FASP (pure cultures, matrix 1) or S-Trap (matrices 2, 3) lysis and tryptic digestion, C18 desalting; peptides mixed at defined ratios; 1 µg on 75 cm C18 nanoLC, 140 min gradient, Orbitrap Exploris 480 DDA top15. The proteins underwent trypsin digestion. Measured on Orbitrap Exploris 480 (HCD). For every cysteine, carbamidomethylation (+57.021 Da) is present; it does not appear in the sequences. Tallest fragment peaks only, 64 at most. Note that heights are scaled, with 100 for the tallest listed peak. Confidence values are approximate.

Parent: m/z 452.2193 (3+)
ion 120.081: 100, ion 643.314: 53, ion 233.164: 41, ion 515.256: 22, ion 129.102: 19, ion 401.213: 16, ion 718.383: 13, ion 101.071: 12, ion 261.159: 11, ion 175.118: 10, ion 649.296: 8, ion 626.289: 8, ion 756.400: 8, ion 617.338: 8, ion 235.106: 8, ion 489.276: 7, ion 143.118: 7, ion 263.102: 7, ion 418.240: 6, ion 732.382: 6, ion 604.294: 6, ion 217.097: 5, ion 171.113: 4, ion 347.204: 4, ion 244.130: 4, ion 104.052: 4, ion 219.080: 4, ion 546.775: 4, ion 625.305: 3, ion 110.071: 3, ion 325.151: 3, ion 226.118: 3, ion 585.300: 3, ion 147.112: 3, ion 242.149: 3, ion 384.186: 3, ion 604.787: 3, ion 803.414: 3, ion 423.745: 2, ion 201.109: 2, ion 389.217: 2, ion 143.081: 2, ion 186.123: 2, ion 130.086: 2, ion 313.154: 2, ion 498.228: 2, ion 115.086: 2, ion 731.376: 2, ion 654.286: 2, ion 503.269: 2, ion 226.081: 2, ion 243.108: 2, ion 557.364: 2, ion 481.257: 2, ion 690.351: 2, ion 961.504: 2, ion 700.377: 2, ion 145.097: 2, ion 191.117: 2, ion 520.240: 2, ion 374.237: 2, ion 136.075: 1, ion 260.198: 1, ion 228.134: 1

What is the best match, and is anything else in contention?
FDMDKTQAAATR
Chance of being right: 0.99

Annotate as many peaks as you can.
101.071 [immonium Q] | 104.052 [immonium M] | 115.086 [internal AA-CO] | 120.081 [immonium F] | 143.081 [internal AA] | 175.118 [y1] | 201.109 [y4-NH3++] | 235.106 [a2] | 244.130 [internal DK] | 263.102 [b2] | 347.204 [y3] | 401.213 [y4-NH3] | 418.240 [y4] | 423.745 [y8++] | 481.257 [y9++] | 489.276 [y5] | 546.775 [y10++] | 604.294 [y11++] | 617.338 [y6] | 700.377 [y7-H2O] | 718.383 [y7] | 961.504 [y9]
Probably co-isolated: FLQNPER, charge 2, m/z 452.24; its peaks: 261.159 [b2] | 389.217 [b3] | 515.256 [y4] | 643.314 [y5] | 756.400 [y6]